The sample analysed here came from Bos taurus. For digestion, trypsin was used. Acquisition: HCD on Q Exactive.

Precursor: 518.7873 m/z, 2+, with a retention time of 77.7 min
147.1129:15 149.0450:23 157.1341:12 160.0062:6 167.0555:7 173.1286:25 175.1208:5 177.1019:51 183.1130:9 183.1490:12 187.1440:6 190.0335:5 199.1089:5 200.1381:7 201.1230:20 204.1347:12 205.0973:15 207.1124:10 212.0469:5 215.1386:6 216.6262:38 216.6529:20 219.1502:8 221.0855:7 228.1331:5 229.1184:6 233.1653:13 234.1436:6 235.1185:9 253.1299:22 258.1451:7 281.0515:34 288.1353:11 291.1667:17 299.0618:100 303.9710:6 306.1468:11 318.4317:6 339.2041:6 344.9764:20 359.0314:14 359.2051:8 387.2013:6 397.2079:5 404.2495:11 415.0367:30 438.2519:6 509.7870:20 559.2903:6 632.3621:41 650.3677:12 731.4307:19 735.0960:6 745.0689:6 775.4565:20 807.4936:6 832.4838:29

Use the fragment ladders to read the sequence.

The precursor's neutral mass is 1035.560 Da, given m/z 518.7873 and charge 2+.

For the y series, read from the C-terminus and start from water plus a proton (19.018):
y1 147.1129: +128.0951 = K
y2 204.1347: +57.0218 = G
y3 291.1667: +87.0320 = S
y4 404.2495: +113.0828 = L/I
y6 632.3621: +228.1126 = a gap, perhaps D + L/I, or E + V, or M + P
y7 731.4307: +99.0686 = V
y8 832.4838: +101.0531 = T
How far from the last y ion to MH+? 204.08 = a gap, perhaps F + G

b series from the N-terminal end, starting value H+ (1.007):
b2 205.0973: +204.0900 = a gap, perhaps F + G
b3 306.1468: +101.0495 = T

What the steps support is <204.0900>TV<228.1126>LSGK; they leave the rest open. Leu and Ile weigh the same, so both are written L.

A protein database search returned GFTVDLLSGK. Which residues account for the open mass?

- GF: calculated 204.090, observed 204.0900
- DL: calculated 228.111, observed 228.1126
Calculated mass 1035.560 Da; observed 1035.560 Da.

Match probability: 0.99
Peak assignments:
- 177.1019: a2
- 632.3621: y6
- 832.4838: y8
- 509.7870: prec-H2O 2+
- 731.4307: y7
- 291.1667: y3
- 147.1129: y1
- 205.0973: b2
- 204.1347: y2
- 288.1353: b3-H2O
- 306.1468: b3
- 404.2495: y4
- 258.1451: int(LSG)
- 387.2013: b4-H2O